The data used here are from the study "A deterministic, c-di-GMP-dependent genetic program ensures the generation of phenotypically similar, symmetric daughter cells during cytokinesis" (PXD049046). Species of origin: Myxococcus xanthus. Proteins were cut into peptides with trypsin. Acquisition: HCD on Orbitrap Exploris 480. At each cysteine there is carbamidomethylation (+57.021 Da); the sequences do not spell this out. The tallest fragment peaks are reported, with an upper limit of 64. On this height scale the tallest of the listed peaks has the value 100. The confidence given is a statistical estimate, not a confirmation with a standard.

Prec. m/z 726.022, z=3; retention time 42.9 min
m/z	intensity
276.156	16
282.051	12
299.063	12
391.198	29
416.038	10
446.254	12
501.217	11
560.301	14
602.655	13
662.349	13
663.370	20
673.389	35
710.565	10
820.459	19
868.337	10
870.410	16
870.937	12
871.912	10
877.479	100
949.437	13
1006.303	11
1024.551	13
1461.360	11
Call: LNYLSAMMNNFGFLNAVEK
Certainty: high
Alternatives: none
PTMs: none | Chemical formula: C98H150N24O28S2 | Explained intensity: 57% | Organism: Myxococcus xanthus | Precursor neutral mass: 2175.044 Da | Stretches of unproven order: L1-Y3, L4-A6, M7-N10, N15-V17, E18-K19
Peak labels:
276.156	16	y2
282.051	12	none
299.063	12	none
391.198	29	b3
416.038	10	none
446.254	12	none
501.217	11	none
560.301	14	y5
602.655	13	none
662.349	13	b6
663.370	20	none
673.389	35	y6
710.565	10	none
820.459	19	y7
868.337	10	none
870.410	16	none
870.937	12	none
871.912	10	none
877.479	100	y8
949.437	13	none
1006.303	11	none
1024.551	13	y9
1461.360	11	none